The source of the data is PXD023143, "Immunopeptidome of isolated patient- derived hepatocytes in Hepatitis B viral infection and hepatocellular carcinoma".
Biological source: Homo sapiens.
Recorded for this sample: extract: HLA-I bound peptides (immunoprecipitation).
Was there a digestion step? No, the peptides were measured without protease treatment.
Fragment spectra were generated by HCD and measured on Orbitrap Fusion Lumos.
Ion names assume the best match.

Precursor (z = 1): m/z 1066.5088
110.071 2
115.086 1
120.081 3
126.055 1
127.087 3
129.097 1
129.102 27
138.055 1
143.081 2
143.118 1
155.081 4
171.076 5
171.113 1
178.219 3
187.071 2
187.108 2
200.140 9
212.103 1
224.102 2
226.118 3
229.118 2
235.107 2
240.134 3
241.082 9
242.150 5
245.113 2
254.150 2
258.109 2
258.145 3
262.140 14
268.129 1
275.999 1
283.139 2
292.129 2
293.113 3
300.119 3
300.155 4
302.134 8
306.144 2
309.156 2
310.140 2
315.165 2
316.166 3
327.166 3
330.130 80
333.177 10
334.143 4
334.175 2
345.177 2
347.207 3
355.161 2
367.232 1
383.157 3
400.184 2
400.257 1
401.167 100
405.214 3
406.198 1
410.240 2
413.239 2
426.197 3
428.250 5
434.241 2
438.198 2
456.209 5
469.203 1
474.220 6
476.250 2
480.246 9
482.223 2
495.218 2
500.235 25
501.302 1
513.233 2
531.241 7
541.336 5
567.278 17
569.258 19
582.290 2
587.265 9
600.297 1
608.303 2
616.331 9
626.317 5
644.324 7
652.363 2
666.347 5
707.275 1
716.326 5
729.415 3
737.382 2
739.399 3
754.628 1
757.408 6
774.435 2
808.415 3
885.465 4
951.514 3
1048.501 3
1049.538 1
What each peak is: 115.086: internal-AA-CO, 120.081: imm F, 143.081: internal-AA, 143.118: internal-AV-CO, 171.113: internal-AV, 187.071: internal-DA, 187.108: internal-VS, 200.140: internal-AK, 235.107: internal-SF, 240.134: internal-AVS-H2O, 242.150: internal-AAV, 258.109: internal-DAA, 258.145: internal-AVS, 262.140: y2, 302.134: a3, 306.144: internal-SFA, 315.165: y3-H2O, 316.166: internal-VSF-H2O, 330.130: b3, 333.177: y3, 334.175: internal-VSF, 347.207: internal-FAK, 401.167: b4, 405.214: internal-AVSF, 434.241: internal-SFAK, 480.246: y4, 482.223: b5-H2O, 500.235: b5, 567.278: y5, 569.258: b6-H2O, 587.265: b6, 666.347: y6, 716.326: b7-H2O, 737.382: y7, 808.415: y8, 1048.501: prec-H2O
Assignment: [Acetyl]-TDAAVSFAKD (secure, 99%)
Modifications: acetylation on the N-terminus
Formula: C46H71N11O18
Error: +3.4 ppm
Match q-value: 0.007
Precursor neutral mass: 1065.502 Da